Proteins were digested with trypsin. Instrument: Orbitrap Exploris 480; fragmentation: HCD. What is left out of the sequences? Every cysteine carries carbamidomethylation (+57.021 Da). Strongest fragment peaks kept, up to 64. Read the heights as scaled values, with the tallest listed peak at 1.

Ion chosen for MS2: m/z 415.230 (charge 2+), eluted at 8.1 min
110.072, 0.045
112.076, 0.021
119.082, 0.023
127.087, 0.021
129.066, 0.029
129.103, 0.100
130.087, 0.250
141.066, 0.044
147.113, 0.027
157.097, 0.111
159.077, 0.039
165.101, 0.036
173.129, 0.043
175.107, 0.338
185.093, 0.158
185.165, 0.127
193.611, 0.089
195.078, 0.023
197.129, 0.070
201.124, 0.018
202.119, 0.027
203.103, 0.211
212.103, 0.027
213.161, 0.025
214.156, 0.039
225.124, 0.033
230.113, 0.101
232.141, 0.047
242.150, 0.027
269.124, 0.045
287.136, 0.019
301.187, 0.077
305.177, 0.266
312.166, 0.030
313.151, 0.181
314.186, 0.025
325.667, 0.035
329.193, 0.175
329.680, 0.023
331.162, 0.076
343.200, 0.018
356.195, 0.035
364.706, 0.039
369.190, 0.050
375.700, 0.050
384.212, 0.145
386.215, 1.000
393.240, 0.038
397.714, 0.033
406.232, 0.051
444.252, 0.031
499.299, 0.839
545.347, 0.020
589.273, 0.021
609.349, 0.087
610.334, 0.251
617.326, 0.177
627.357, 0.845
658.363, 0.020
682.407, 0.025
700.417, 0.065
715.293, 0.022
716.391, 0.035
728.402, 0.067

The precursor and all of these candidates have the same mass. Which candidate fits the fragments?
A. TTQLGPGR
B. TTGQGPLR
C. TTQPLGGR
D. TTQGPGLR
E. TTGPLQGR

Option: A; peptide: TTQLGPGR.

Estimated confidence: near certain, 99%
Labelled peaks:
ion	m/z
a2	175.11
b2-H2O	185.09
y4^2	193.61
int. TQ-CO	202.12
b2	203.10
int. GPG	212.10
int. QL-CO	214.16
int. TQ	230.11
y2	232.14
int. QL	242.15
y3-NH3	312.17
b3-H2O	313.15
y6^2	314.19
y3	329.19
b3	331.16
int. TQL	343.20
y7-NH3^2	356.20
y7^2	364.71
y4-NH3	369.19
y4	386.22
y5	499.30
y6-NH3	610.33
y6	627.36
y7	728.40